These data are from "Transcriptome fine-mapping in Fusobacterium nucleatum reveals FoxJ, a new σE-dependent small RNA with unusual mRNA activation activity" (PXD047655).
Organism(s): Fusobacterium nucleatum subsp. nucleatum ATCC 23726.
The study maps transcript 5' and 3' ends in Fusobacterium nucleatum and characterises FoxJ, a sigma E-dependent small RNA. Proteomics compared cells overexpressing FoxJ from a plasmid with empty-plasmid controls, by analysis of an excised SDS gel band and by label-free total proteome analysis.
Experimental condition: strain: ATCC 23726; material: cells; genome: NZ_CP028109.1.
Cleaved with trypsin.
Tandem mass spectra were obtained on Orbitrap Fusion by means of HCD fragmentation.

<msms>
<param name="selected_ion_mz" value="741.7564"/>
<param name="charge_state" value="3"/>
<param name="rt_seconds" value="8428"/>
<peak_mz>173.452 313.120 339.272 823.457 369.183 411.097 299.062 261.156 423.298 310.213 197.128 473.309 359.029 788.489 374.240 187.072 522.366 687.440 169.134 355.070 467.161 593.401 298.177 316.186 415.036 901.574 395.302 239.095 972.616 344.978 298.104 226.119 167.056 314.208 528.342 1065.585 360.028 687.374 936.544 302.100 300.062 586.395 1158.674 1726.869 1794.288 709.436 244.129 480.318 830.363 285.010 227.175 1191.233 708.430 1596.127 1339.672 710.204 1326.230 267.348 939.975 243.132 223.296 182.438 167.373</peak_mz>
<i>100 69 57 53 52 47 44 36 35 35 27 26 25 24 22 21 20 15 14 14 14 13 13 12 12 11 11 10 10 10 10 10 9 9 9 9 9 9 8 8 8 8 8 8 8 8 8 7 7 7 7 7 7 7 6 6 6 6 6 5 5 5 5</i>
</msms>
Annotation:
m/z 823.457: b8
m/z 261.156: y2
m/z 423.298: b4
m/z 310.213: b3
m/z 197.128: b2
m/z 473.309: y4
m/z 788.489: y7
m/z 374.240: y3
m/z 522.366: b5
m/z 687.440: y6
m/z 169.134: a2
m/z 593.401: b6
m/z 298.177: internal LTT-H2O
m/z 316.186: internal LTT
m/z 901.574: y8
m/z 395.302: a4
m/z 972.616: y9
m/z 314.208: internal TLV
m/z 1065.585: b10
m/z 936.544: b9
m/z 302.100: internal ADD
m/z 586.395: y5
m/z 1158.674: y11
m/z 244.129: y2-NH3
m/z 708.430: b7
Call: PVLIVADDIEGEALTTLVINK (prob. 99%)
Formula: C100H171N23O33 | Error: +2.9 ppm | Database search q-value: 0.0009 | From protein: Chaperonin GroEL (groEL, Q8R5X7) | Position in protein: 244-264 | Neutral mass: 2222.247 Da | Order taken from the database: P1-V2, G11-E12, N20-K21